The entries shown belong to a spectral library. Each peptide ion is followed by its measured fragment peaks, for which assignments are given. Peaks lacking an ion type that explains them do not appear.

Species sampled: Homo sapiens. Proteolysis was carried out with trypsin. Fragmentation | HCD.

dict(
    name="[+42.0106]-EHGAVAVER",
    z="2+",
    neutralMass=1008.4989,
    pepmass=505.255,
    peaks=[(102.054,1,"imm. E"),(110.071,8,"imm. H"),(144.065,2,"a1"),(171.112,1,"int(AV)"),(175.118,8,"y1"),(195.088,2,"int(HG)"),(281.124,5,"a2"),(287.136,1,"y2-NH3"),(291.107,19,"b2-H2O"),(304.162,2,"y2"),(309.119,7,"b2"),(348.130,4,"b3-H2O"),(365.189,1,"int(HGAV)"),(366.139,2,"b3"),(403.230,2,"y3"),(419.164,4,"b4-H2O"),(419.729,49,"y8²⁺"),(437.175,3,"b4"),(474.265,10,"y4"),(496.249,49,"precursor-H2O²⁺"),(518.230,1,"b5-H2O"),(536.245,1,"b5"),(573.332,13,"y5"),(607.286,1,"b6"),(644.370,14,"y6"),(701.391,100,"y7"),(838.460,2,"y8")]
)
ID confidence: 99%

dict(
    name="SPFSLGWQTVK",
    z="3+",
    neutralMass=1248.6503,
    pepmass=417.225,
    peaks=[(120.081,49,"imm. F"),(129.103,25,"y1-H2O"),(130.087,27,"y1-NH3"),(147.113,46,"y1"),(157.098,18,"a2"),(159.092,100,"imm. W"),(173.129,17,"int(SL-CO)"),(185.093,16,"b2"),(201.125,4,"int(SL)"),(212.104,10,"int(QT-H2O)"),(216.113,19,"int(GW-CO)"),(217.134,18,"int(PF-CO)"),(228.172,4,"y2-H2O"),(230.114,4,"int(QT)"),(244.109,16,"int(GW)"),(245.130,12,"int(PF)"),(246.183,9,"y2"),(314.150,32,"b3-H2O"),(332.161,15,"b3"),(347.231,28,"y3"),(391.200,5,"a4"),(401.183,22,"b4-H2O"),(419.196,21,"b4"),(457.279,23,"y4-H2O"),(458.264,42,"y4-NH3"),(475.290,21,"y4"),(571.287,17,"b6-H2O"),(661.371,15,"y5"),(718.389,10,"y6")]
)
ID confidence: 99%

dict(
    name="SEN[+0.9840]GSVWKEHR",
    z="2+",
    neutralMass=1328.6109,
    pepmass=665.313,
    peaks=[(102.056,5,"imm. E"),(110.072,6,"imm. H"),(112.087,4,"imm. R-NH3"),(129.112,3,"imm. R"),(145.061,6,"int(GS)"),(158.093,3,"y1-NH3"),(159.092,20,"imm. W"),(175.119,71,"y1"),(189.087,100,"a2"),(217.082,39,"b2"),(242.077,12,"int(N[+0.9840]GS-H2O)"),(260.088,11,"int(N[+0.9840]GS)"),(286.156,3,"int(VW)"),(294.168,4,"y2-H2O"),(295.149,4,"y2-NH3"),(312.177,84,"y2"),(315.182,14,"int(WK)"),(369.690,3,"y5-NH3²⁺"),(371.120,5,"b4-H2O"),(378.201,14,"y5²⁺"),(427.733,5,"y6²⁺"),(441.220,37,"y3"),(458.152,4,"b5-H2O"),(471.251,5,"y7²⁺"),(490.758,4,"y8-H2O²⁺"),(491.256,4,"y8-NH3²⁺"),(499.762,45,"y8²⁺"),(548.276,3,"y9-H2O²⁺"),(548.762,6,"y9-NH3²⁺"),(557.213,3,"b6-H2O"),(557.276,52,"y9²⁺"),(569.315,61,"y4"),(612.789,6,"y10-H2O²⁺"),(621.801,9,"y10²⁺"),(656.301,5,"precursor-H2O²⁺"),(738.358,5,"y5-NH3"),(755.393,87,"y5"),(854.461,23,"y6"),(941.486,5,"y7"),(998.514,20,"y8"),(1096.506,11,"y9-NH3"),(1113.546,55,"y9")]
)
ID confidence: 99%